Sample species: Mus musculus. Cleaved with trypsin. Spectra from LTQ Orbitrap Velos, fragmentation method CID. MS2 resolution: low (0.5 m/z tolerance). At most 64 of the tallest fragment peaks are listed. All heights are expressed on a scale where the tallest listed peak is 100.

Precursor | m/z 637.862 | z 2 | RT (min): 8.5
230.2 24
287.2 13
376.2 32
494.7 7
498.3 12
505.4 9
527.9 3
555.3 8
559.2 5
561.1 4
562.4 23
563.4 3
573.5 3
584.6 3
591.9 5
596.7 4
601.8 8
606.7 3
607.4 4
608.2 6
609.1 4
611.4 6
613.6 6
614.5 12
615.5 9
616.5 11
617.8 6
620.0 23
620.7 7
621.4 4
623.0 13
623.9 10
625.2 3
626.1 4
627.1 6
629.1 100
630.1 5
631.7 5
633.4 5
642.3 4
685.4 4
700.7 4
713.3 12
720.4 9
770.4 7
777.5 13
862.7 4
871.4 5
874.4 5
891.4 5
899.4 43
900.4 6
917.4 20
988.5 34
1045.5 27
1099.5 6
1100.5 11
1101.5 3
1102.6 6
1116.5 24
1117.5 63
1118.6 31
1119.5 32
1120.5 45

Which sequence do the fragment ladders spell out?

The precursor ion at m/z 637.862 carries charge 2+, so its neutral mass is 1273.709 Da.

y series | from C-terminus | start H2O + H+ (19.018):
y1 376.2: +357.2 = K(+229.16)
y2 505.4: +129.2 = E
y3 562.4: +57.0 = G
y4 633.4: +71.0 = A
y5 720.4: +87.0 = S
y6 777.5: +57.1 = G
y7 891.4: +113.9 = N
y8 988.5: +97.1 = P
End of the y ladder to MH+: 286.2 = G with the terminal +229.16

Series: b; read from: N-terminus; start: a proton (1.007):
b1 287.2: +286.2 = G with the terminal +229.16
b3 498.3: +211.1 = a mass that would fit N + P
b4 555.3: +57.0 = G
b5 642.3: +87.0 = S
b6 713.3: +71.0 = A
b7 770.4: +57.1 = G
b8 899.4: +129.0 = E
Between the last b ion and the whole peptide (MH+ - H2O): 357.3 = K(+229.16)

The peptide in the match is (+229.16)-GPNGSAGEK(+229.16), at 1273.703 Da by calculation.

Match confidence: 0.99
Fragment annotation: 287.2 (b1), 376.2 (y1), 494.7 (y8^2), 498.3 (b3), 505.4 (y2), 555.3 (b4), 562.4 (y3), 563.4 (y3 M+1), 625.2 (b5-17), 629.1 (prec-18^2), 633.4 (y4), 642.3 (b5), 713.3 (b6), 720.4 (y5), 770.4 (b7), 777.5 (y6), 871.4 (a8), 874.4 (y7-17), 891.4 (y7), 899.4 (b8), 900.4 (b8 M+1), 988.5 (y8)